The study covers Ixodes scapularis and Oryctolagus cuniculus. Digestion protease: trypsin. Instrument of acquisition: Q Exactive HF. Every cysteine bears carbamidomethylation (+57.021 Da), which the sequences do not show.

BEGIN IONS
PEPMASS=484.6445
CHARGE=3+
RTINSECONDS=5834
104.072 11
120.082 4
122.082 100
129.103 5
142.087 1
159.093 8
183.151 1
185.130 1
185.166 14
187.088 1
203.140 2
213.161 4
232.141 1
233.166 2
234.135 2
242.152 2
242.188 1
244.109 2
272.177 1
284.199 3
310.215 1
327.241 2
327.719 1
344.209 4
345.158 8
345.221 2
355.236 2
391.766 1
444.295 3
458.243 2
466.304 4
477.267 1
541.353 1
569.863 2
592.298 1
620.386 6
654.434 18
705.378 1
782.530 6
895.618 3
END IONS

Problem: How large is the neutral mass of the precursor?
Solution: The m/z less the proton mass (1.00728), all multiplied by 3, is 1450.912 Da.

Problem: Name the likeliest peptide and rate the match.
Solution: LVTGWIKPIVIGR (prob. 0.99)

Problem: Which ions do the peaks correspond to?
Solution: immonium W (159.093) | a2 (185.166) | b2 (213.161) | y2 (232.141) | internal-PIV (310.215) | y6 2+ (327.719) | internal-TGW (345.158) | y3 (345.221) | y7 2+ (391.766) | y4 (444.295) | internal-TGWI (458.243) | y9 2+ (541.353) | y10 2+ (569.863) | y11 2+ (620.386) | y6 (654.434) | y7 (782.530) | y8 (895.618)

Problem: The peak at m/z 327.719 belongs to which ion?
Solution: That peak, m/z 327.719, is y6 2+: the last 6 residues (PIVIGR), charge 2+.

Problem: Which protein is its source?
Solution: Isocitrate dehydrogenase [NADP] (8051027, B7PFJ2, Ixodes scapularis), residues 119 to 131.